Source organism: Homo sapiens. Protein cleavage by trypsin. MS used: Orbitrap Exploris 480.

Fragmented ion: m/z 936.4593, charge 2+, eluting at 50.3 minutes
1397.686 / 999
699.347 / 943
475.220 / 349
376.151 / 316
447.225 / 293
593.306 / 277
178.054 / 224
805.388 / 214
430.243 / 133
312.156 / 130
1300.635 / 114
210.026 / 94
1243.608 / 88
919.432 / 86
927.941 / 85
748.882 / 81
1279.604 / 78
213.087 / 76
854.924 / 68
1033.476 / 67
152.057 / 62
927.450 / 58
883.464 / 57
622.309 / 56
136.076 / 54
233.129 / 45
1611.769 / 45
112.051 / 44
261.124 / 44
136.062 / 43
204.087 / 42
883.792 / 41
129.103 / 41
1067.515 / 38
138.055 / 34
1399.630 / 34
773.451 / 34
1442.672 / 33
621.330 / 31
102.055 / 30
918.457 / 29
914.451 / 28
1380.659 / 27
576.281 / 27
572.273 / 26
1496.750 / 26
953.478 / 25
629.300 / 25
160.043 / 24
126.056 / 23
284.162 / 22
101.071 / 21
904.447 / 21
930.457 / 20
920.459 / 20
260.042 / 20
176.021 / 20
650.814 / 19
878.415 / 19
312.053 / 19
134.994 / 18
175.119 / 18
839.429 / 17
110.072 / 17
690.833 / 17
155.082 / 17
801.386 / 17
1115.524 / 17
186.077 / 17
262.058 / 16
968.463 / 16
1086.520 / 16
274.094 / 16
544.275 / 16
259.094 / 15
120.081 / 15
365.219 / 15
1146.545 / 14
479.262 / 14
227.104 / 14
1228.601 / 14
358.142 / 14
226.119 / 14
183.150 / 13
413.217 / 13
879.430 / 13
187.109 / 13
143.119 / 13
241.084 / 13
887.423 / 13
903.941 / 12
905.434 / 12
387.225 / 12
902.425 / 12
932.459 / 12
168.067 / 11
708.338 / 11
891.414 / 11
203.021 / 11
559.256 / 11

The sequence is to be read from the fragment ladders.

The precursor has m/z 936.4593 and charge 2+, which gives a neutral mass of 1870.904 Da.

Take water plus a proton (19.018) as the start and read the y series from the C-terminus:
y1 175.119: +156.101 = R
y? 430.243: +255.124 = an unassigned stretch
y? 593.306: +163.063 = Y
y? 708.338: +115.032 = D
y? 805.388: +97.050 = P
y? 919.432: +114.044 = N
y? 1033.476: +114.044 = N
y? 1146.545: +113.069 = L/I
y? 1243.608: +97.063 = P
y? 1300.635: +57.027 = G
y? 1397.686: +97.051 = P
y? 1496.750: +99.064 = V
y? 1611.769: +115.019 = D
Remaining mass between the last y ion and MH+: 260.14 = possibly F + L/I

We read the b series from the N-terminus, starting from a proton (1.007):
b2 261.124: +260.117 = possibly L/I + M(+15.99), or P + Y
b3 376.151: +115.027 = D
b4 475.220: +99.069 = V
b5 572.273: +97.053 = P
b6 629.300: +57.027 = G
b8 839.429: +210.129 = possibly L/I + P
b9 953.478: +114.049 = N
b10 1067.515: +114.037 = N
b12 1279.604: +212.089 = possibly D + P
b13 1442.672: +163.068 = Y

What the steps support is <gap 260.117>DVPGPLNNPDY<gap 255.124>R; they leave the rest open. L = Leu or Ile.

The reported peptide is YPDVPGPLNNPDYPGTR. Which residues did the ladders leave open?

260.117 Da is YP, whose residues add up to 260.116.
255.124 Da is PGT, whose residues add up to 255.122.
The peptide's calculated mass is 1870.885 Da.

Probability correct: 99%
Annotation:
m/z 1397.686: y13+
m/z 699.347: y13++
m/z 475.220: b4+
m/z 376.151: b3+
m/z 447.225: a4+
m/z 593.306: y5+
m/z 805.388: y7+
m/z 430.243: y4+
m/z 312.156: int. PDV
m/z 1300.635: y12+
m/z 1243.608: y11+
m/z 919.432: y8+
m/z 927.941: precursor-NH3++
m/z 748.882: y14++
m/z 1279.604: b12+
m/z 213.087: int. PD
m/z 854.924: y16++
m/z 1033.476: y9+
m/z 927.450: precursor-H2O++
m/z 622.309: y11++
m/z 136.076: immonium Y
m/z 233.129: a2+
m/z 1611.769: y15+
m/z 261.124: b2+
m/z 1067.515: b10+
m/z 1442.672: b13+
m/z 1380.659: y13-NH3+
m/z 576.281: y5-NH3+
m/z 572.273: b5+
m/z 1496.750: y14+
m/z 953.478: b9+
m/z 629.300: b6+
m/z 650.814: y12++
m/z 175.119: y1+
m/z 839.429: b8+
m/z 690.833: y13-NH3++
m/z 155.082: int. PG
m/z 544.275: a5+
m/z 365.219: int. PGPL
m/z 1146.545: y10+
m/z 479.262: int. PGPLN
m/z 358.142: b3-H2O+
m/z 413.217: y4-NH3+
m/z 708.338: y6+